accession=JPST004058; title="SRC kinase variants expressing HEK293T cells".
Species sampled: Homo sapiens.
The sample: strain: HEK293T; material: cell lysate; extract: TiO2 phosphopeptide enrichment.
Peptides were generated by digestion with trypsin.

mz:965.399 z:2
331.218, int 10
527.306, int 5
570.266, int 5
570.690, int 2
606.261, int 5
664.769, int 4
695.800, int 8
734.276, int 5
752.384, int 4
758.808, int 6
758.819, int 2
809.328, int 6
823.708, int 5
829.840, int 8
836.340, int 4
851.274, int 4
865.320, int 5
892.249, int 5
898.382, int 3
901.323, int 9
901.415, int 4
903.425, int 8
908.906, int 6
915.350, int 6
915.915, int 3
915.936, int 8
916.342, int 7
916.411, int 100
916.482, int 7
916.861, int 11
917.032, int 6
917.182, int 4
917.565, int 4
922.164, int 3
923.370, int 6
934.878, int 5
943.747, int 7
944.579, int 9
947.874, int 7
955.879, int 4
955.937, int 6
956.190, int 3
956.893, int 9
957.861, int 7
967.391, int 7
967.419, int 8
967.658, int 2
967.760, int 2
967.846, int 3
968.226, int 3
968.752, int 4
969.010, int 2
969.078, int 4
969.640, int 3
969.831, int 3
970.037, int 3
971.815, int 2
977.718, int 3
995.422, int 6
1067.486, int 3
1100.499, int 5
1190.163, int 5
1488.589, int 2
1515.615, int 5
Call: GAGQQQS[Phospho]QEMMEVDRR
Est. probability: 0.90
Runners-up: -
Modified residues: phosphorylation on S7 | Intensity explained: 34% | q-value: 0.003 | Organism: Homo sapiens | Measured neutral mass: 1928.783 Da | Order not shown by the fragments: G1-Q5, S7-Q8, E9-D14
Fragment assignments:
331.218, int 10 (y2)
527.306, int 5 (y4-H2O)
570.266, int 5 (b6)
570.690, int 2 (none)
606.261, int 5 (none)
664.769, int 4 (none)
695.800, int 8 (y11-H3PO4++)
734.276, int 5 (none)
752.384, int 4 (none)
758.808, int 6 (none)
758.819, int 2 (none)
809.328, int 6 (none)
823.708, int 5 (none)
829.840, int 8 (none)
836.340, int 4 (none)
851.274, int 4 (none)
865.320, int 5 (b8)
892.249, int 5 (none)
898.382, int 3 (none)
901.323, int 9 (none)
901.415, int 4 (none)
903.425, int 8 (none)
908.906, int 6 (none)
915.350, int 6 (none)
915.915, int 3 (none)
915.936, int 8 (none)
916.342, int 7 (none)
916.411, int 100 (parent-H3PO4++)
916.482, int 7 (none)
916.861, int 11 (none)
917.032, int 6 (none)
917.182, int 4 (none)
917.565, int 4 (none)
922.164, int 3 (none)
923.370, int 6 (none)
934.878, int 5 (none)
943.747, int 7 (none)
944.579, int 9 (none)
947.874, int 7 (none)
955.879, int 4 (none)
955.937, int 6 (none)
956.190, int 3 (none)
956.893, int 9 (parent-NH3++)
957.861, int 7 (none)
967.391, int 7 (none)
967.419, int 8 (none)
967.658, int 2 (none)
967.760, int 2 (none)
967.846, int 3 (none)
968.226, int 3 (none)
968.752, int 4 (none)
969.010, int 2 (none)
969.078, int 4 (none)
969.640, int 3 (none)
969.831, int 3 (none)
970.037, int 3 (none)
971.815, int 2 (none)
977.718, int 3 (none)
995.422, int 6 (none)
1067.486, int 3 (none)
1100.499, int 5 (none)
1190.163, int 5 (none)
1488.589, int 2 (y11)
1515.615, int 5 (none)